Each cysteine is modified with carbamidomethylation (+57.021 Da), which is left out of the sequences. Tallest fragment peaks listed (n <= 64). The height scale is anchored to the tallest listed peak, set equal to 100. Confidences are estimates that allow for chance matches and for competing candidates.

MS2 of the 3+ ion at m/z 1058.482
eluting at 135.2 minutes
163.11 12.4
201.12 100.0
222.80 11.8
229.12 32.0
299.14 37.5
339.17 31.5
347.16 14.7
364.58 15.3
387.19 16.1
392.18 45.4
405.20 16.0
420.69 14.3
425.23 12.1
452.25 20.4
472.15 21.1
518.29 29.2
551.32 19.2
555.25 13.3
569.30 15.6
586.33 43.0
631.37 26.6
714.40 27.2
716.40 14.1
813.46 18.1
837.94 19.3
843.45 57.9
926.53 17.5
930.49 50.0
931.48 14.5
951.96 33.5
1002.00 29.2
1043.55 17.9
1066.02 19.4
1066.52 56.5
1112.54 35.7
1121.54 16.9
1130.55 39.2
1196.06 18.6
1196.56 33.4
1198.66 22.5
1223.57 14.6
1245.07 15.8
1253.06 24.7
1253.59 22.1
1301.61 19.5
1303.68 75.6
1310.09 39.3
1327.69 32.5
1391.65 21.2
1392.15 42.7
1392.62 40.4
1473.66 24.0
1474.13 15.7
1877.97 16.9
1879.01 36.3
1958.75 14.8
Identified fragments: nothing assigned
Possible sequences: unassigned
Observed mass: 3172.424 Da

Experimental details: The material is from Homo sapiens. Conditions of this sample: strain: Huh7.5; material: hepatoma cells; treatment: transfected with eYFP-ATZ; extract: GFP-Trap pull-down of eYFP-ATZ. Proteolysis was carried out with trypsin. Tandem mass spectra were obtained by HCD.